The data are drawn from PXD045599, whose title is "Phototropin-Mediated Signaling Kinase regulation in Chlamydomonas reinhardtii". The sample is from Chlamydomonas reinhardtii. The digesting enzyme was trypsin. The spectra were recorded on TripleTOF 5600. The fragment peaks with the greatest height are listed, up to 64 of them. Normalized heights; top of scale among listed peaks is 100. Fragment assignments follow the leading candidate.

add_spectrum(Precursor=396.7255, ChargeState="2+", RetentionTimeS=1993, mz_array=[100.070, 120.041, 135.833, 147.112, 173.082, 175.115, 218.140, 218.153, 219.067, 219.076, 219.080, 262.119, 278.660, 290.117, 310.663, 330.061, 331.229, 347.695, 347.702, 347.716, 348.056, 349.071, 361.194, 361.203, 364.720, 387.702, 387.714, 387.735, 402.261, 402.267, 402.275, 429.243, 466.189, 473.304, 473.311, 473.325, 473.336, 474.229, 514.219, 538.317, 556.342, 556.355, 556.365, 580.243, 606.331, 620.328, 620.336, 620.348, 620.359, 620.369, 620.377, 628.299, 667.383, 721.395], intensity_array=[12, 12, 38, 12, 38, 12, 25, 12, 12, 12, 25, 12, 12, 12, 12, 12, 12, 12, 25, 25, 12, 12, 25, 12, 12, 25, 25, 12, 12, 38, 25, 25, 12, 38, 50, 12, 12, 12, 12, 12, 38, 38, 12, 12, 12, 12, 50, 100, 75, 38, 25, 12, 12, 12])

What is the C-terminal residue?
K (lysine).

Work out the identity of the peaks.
[(620.348, "y6"), (473.311, "y5"), (387.714, "precursor-H2O^2"), (402.275, "y4"), (147.112, "y1"), (218.153, "y2"), (290.117, "internal M[+15.9949]AA"), (331.229, "y3"), (361.203, "y7^2"), (364.720, "precursor-CH4SO^2"), (721.395, "y7")]

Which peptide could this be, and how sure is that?
ATM[+15.9949]AALAK
Confidence in the match: very high
Also possible: none